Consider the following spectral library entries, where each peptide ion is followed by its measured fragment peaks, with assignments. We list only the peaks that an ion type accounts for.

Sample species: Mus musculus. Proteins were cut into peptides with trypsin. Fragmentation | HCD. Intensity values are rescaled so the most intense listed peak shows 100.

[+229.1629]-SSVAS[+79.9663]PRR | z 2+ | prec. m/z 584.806
112.088 | 14 = imm(R-NH3)
157.109 | 4 = y1-H2O
158.093 | 5 = y1-NH3
175.120 | 67 = y1
230.171 | 22 = cleaved tag
289.208 | 5 = a1
317.203 | 11 = b1
376.241 | 3 = a2
404.236 | 11 = b2
411.248 | 7 = y3-NH3
428.274 | 11 = y3
448.763 | 11 = b7-H3PO4^2+
475.309 | 8 = a3
503.304 | 16 = b3
535.819 | 100 = precursor-H3PO4^2+
574.342 | 17 = b4
643.363 | 30 = b5-H3PO4
896.525 | 8 = b7-H3PO4
Chance of being right: 99%